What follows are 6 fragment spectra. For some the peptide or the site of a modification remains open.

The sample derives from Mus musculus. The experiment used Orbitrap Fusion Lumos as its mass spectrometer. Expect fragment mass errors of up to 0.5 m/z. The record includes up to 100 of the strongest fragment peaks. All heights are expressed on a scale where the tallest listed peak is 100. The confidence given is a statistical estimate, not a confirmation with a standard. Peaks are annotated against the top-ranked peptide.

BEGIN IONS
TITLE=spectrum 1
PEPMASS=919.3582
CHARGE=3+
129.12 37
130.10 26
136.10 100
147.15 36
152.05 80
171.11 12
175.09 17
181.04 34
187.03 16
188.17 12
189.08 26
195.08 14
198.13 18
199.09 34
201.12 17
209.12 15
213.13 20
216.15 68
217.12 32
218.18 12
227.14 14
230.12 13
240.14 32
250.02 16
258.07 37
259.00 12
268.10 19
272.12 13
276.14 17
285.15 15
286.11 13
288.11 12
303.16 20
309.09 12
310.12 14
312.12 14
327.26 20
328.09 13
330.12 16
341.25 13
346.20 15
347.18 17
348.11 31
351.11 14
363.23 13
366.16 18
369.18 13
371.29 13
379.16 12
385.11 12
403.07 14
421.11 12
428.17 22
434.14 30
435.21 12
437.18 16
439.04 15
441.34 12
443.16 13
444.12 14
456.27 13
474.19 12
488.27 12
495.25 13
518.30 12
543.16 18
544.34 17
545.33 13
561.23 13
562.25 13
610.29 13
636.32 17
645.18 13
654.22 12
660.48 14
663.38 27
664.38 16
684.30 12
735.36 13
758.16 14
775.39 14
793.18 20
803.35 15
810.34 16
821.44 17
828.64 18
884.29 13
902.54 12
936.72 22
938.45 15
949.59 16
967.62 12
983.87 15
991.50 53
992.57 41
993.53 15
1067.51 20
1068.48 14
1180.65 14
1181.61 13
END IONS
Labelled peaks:
147.15  y1 +K
276.14  y2 +E
347.18  y3 +A
434.14  y4 +S
663.38  y6 +TQ
810.34  y7 +F
938.45  y8 +Q
1067.51  y9 +E
1180.65  y10 +L
216.15  b2 +SQ
303.16  b3 +S
152.05  b3++
561.23  b5 +EE
129.12  y1-H2O
198.13  b2-H2O
199.09  b2-NH3
285.15  b3-H2O
1068.48  y9 M+1
Sequence: SQSEEQS[+79.9663]EAS[+79.9663]SEHLEQFTQSAEK
Estimated confidence: very low
Next best: SQSEEQS[+79.9663]EASS[+79.9663]EHLEQFTQSAEK - very low; SQSEEQSEAS[+79.9663]S[+79.9663]EHLEQFTQSAEK - very low

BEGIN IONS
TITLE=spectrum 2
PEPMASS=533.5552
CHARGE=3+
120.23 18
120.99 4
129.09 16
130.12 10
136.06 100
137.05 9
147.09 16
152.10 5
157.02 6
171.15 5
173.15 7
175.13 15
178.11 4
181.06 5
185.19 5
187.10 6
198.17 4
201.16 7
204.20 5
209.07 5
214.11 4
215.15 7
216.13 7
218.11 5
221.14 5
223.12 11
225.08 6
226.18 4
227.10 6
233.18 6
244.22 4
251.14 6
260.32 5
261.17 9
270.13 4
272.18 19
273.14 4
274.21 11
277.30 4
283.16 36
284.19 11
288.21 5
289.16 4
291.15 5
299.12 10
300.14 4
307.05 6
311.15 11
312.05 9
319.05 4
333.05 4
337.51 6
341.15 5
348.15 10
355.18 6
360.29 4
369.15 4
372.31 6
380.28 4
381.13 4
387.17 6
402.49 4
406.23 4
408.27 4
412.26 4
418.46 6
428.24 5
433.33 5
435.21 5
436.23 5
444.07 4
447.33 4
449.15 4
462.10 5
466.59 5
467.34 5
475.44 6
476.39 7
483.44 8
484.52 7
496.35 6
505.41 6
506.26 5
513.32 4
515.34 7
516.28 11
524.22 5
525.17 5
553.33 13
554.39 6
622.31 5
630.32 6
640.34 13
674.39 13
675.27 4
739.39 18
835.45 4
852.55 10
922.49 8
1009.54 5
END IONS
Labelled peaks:
147.09  y1 +K
218.11  y2 +A
553.33  y5 +PTH
640.34  y6 +S
311.15  b2 +FY
129.09  y1-H2O
630.32  b5-H3PO4
283.16  a2
272.18  y8+++ or b4-H3PO4++
120.23  F immonium
136.06  Y immonium
554.39  y5 M+1
Sequence: FYYS[+79.9663]SGSSSPTHAK
Estimated confidence: low
Next best: FYYSS[+79.9663]GSSSPTHAK - very low; FYYSSGS[+79.9663]SSPTHAK - very low; FYYSSGSS[+79.9663]SPTHAK - very low

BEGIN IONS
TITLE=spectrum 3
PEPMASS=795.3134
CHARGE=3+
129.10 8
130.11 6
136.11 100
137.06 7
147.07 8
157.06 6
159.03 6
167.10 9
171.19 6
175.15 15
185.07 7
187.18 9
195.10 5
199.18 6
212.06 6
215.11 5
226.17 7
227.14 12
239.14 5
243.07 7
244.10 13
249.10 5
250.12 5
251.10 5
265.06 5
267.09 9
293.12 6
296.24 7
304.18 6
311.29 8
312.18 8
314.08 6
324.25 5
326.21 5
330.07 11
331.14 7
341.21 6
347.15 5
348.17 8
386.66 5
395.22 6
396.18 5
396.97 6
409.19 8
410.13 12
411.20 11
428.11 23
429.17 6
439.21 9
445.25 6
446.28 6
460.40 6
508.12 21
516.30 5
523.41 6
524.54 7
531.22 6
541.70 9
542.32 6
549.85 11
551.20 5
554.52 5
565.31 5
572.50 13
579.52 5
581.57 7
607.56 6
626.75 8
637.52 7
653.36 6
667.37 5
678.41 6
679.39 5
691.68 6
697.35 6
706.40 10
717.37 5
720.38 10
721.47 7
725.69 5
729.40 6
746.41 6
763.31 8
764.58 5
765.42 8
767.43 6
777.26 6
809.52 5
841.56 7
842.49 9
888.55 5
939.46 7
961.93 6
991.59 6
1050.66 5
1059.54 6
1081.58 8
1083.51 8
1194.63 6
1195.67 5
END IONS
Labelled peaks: -
Sequence: not identified

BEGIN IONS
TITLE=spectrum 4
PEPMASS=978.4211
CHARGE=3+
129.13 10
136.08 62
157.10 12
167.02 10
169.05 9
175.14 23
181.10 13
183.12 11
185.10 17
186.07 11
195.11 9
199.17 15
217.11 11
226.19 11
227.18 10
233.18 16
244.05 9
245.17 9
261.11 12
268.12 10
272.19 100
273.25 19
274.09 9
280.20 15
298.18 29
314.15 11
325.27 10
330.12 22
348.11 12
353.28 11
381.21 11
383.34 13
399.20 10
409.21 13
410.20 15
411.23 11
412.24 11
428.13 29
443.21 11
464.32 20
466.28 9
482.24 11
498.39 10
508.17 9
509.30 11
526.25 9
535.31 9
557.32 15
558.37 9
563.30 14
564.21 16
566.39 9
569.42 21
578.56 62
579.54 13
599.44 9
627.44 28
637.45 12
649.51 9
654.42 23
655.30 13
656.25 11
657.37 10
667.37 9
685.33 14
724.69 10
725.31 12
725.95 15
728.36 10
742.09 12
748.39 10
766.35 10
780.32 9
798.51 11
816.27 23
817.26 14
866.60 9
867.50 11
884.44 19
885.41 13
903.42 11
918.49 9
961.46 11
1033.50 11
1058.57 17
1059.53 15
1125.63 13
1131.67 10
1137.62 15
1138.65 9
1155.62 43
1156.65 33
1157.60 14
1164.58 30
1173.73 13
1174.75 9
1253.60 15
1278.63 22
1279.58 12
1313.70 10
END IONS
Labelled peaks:
175.14  y1 +R
272.19  y2 +P
526.25  y4 +SS[+79.9663]
655.30  y5 +E
1253.60  y10
627.44  y10++
185.10  b2 +SP
298.18  b3 +L
498.39  b5 +LS
569.42  b6 +A
566.39  b11++
508.17  y4-H2O
557.32  y5-H3PO4
685.33  y6-H3PO4
798.51  y7-H3PO4
961.46  y8-H3PO4
1058.57  y9-H3PO4
280.20  b3-H2O
1033.50  b11-H3PO4
157.10  a2 or y1-H2O
578.56  y10-H3PO4++ or y9++
1155.62  y10-H3PO4 or b22-H3PO4++
136.08  Y immonium
Sequence: SPLLSASHS[+79.9663]GNVT[+79.9663]PTAPPYLQESS[+79.9663]PR
Estimated confidence: moderate
Next best: SPLLSAS[+79.9663]HSGNVT[+79.9663]PTAPPYLQESS[+79.9663]PR - very low

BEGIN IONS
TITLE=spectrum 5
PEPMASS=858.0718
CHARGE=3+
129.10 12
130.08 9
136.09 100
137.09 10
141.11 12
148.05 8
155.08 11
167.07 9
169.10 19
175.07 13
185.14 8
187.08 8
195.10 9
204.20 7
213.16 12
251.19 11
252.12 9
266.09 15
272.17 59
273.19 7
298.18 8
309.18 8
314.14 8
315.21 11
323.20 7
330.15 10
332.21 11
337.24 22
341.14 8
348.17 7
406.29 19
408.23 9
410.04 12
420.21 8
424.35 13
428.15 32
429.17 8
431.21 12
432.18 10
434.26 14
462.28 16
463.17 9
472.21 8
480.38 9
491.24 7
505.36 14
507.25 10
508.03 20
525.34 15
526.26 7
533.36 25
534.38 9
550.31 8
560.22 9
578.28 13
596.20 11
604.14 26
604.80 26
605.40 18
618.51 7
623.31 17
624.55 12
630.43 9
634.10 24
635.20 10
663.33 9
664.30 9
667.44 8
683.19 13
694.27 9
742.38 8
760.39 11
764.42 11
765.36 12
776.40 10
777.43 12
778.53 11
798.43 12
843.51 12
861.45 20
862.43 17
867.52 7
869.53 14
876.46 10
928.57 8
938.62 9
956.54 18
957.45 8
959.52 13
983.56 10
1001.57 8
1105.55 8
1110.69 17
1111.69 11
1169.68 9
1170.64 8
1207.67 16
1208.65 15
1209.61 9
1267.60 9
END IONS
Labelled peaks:
175.07  y1 +R
272.17  y2 +P
623.31  y5 +PSS[+79.9663]
694.27  y6 +A
765.36  y7 +A
862.43  y8 +P
959.52  y9 +P
480.38  y9++
760.39  y15++
169.10  b2 +AP
266.09  b3 +P
323.20  b4 +G
420.21  b5 +P
533.36  b6 +L
630.43  b7 +P
798.43  b9 +PA
869.53  b10 +A
956.54  b11 +S
1110.69  b13 +PG
1207.67  b14 +P
341.14  y3-H3PO4
428.15  y4-H3PO4
525.34  y5-H3PO4
667.44  y7-H3PO4
764.42  y8-H3PO4
861.45  y9-H3PO4
1267.60  y13-H3PO4
141.11  a2
505.36  a6
928.57  a11
429.17  y4-H3PO4 M+1
534.38  b6 M+1
957.45  b11 M+1
1111.69  b13 M+1
1208.65  b14 M+1
Sequence: APPGPLPPAASPGPPAAS[+79.9663]PPAAPSS[+79.9663]PR
Estimated confidence: high
Next best: none
PTMs: phosphorylation on S18 and phosphorylation on S25
Elemental formula: C109H172N30O38P2
Theoretical neutral mass: 2571.1924 Da
Explained intensity: 39%

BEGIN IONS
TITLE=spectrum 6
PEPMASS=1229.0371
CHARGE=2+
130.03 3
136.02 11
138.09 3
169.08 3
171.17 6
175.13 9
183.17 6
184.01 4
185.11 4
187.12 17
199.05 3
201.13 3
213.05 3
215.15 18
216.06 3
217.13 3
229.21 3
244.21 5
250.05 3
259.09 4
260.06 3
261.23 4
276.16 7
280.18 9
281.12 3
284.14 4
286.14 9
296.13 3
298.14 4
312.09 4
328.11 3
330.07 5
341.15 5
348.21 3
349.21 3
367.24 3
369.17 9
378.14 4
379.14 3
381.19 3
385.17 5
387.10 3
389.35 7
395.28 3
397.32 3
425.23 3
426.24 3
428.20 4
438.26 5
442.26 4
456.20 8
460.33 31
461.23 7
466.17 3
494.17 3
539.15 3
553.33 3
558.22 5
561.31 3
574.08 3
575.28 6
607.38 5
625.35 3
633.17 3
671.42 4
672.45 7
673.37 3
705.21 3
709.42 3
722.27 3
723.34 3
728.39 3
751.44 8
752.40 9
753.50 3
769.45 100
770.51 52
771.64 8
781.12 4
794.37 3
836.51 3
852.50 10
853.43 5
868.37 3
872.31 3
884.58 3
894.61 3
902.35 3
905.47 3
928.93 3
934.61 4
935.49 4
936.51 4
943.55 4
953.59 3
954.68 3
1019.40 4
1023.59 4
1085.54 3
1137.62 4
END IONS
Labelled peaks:
175.13  y1 +R
276.16  y2 +T
389.35  y3 +L
460.33  y4 +A
575.28  y5 +D
672.45  y6 +P
769.45  y7 +P
1085.54  y10 +NTT
215.15  b2 +DV
286.14  b3 +A
442.26  y4-H2O
751.44  y7-H2O
752.40  y7-NH3
852.50  y8-H2O
369.17  b4-H2O
456.20  b5-H3PO4
553.33  b6-H3PO4
633.17  b6-H2O
187.12  a2
461.23  y4 M+1
673.37  y6 M+1
770.51  y7 M+1
Sequence: DVATS[+79.9663]PISPT[+79.9663]ENNTTPPDALTR
Estimated confidence: very low
Next best: DVATS[+79.9663]PIS[+79.9663]PTENNTTPPDALTR - very low; DVATS[+79.9663]PISPTENNTT[+79.9663]PPDALTR - very low; DVATSPIS[+79.9663]PT[+79.9663]ENNTTPPDALTR - very low